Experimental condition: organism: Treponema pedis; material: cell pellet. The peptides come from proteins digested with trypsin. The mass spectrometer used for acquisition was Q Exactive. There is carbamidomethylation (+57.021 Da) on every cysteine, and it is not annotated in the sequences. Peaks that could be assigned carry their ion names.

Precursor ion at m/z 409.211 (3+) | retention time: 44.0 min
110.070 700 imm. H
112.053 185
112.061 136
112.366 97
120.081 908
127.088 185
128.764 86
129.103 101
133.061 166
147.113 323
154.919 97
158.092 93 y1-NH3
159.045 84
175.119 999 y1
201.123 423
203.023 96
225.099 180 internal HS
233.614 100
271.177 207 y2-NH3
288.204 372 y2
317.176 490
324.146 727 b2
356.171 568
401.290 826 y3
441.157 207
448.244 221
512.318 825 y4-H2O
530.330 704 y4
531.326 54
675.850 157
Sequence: WHSMGPELLR
Confidence: near certain
PTMs: none | Elemental formula: C55H84N16O14S | Calculated mass: 1224.6074 Da | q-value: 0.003 | Residues whose order the peaks leave open: W1-H2, S3-P6